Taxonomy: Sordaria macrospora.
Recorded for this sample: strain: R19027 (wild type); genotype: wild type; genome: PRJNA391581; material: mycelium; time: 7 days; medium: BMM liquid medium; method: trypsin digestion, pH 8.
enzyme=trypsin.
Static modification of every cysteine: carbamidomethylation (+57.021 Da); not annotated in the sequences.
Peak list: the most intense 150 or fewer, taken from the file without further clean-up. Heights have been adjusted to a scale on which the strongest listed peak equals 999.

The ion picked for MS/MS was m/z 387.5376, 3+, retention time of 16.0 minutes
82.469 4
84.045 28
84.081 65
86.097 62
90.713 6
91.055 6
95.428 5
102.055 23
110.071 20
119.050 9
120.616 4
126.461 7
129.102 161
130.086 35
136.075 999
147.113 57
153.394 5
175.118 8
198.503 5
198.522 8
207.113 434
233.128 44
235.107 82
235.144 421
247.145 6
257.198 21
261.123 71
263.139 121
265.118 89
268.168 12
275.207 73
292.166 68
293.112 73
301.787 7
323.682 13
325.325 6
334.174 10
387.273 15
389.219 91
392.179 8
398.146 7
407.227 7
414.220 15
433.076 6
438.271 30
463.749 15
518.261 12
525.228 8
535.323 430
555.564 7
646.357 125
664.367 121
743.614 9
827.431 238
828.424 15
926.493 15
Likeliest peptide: AYVYEPYKK
Estimated probability: 0.99
Runners-up: -
Modified residues: none
Precursor error: -0.3 ppm
Explained intensity: 94%
Backbone bonds with an ion: 7 of 8
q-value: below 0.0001
Protein's organism: Sordaria macrospora
Precursor neutral mass: 1159.591 Da
Order not shown by the fragments: A1-Y2
Peak identities: 147.113: y1 +K, 275.207: y2 +K, 438.271: y3 +Y, 535.323: y4 +P, 268.168: y4 2+, 664.367: y5 +E, 827.431: y6 +Y, 414.220: y6 2+, 926.493: y7 +V, 463.749: y7 2+, 235.107: b2 +AY, 334.174: b3 +V, 129.102: y1-H2O, 130.086: y1-NH3, 257.198: y2-H2O, 646.357: y5-H2O, 323.682: y5-H2O 2+, 207.113: a2, 233.128: internal-PY-CO, 235.144: internal-YV-CO, 261.123: internal-PY, 263.139: internal-YV, 265.118: internal-YE-CO, 292.166: internal-YK, 293.112: internal-YE, 389.219: internal-PYK, 392.179: internal-VYE, 518.261: internal-EPYK, 84.045: imm(E-H2O), 84.081: imm(K-NH3), 102.055: imm(E), 136.075: imm(Y)